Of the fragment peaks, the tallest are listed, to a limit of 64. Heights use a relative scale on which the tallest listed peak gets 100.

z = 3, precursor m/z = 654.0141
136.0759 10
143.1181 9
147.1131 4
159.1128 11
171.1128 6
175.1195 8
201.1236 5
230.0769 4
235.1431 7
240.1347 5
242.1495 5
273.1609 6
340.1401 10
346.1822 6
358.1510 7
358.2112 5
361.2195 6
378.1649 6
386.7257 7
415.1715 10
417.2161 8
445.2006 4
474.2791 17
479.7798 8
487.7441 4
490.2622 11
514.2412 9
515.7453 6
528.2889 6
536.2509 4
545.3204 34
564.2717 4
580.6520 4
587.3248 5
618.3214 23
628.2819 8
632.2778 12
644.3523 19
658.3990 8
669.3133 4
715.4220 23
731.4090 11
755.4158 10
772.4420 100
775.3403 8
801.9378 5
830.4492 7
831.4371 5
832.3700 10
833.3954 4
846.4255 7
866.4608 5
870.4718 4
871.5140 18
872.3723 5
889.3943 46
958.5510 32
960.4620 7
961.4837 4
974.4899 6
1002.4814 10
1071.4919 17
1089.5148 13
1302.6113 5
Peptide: not identified
Neutral mass: 1959.020 Da

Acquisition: Proteins were cut into peptides with trypsin. Acquisition details: instrument Q Exactive HF, fragmentation HCD.